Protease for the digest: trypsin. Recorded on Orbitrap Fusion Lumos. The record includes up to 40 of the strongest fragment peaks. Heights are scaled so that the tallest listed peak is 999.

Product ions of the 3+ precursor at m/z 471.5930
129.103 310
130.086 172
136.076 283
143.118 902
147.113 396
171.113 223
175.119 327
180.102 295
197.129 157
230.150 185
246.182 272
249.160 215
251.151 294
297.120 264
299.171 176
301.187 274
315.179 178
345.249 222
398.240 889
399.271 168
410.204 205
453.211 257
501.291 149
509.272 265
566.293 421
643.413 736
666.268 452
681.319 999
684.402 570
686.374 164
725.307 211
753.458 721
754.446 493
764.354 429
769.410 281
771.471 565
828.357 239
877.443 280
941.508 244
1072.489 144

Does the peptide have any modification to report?
No, none.

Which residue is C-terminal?
K, lysine.

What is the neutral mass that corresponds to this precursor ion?
1411.757 Da, where the mass equals 3 times (m/z − 1.00728).

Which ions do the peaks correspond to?
y4 398.240; y1 147.113; y1-H2O 129.103; b2 251.151; b7-H2O 769.410; y3 301.187; y5-H2O 509.272; b5 2+ 315.179; y1-NH3 130.086; b6 686.374; b4 501.291

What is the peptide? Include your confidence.
HLLHQGTVEPPGK
Confidence: 99%
Apparently also in the isolation window: GIQGQIVVK, charge 2, m/z 471.29; its peaks: b2 171.113; y2 246.182; b3 299.171; y3 345.249; y6 643.413; y7 771.471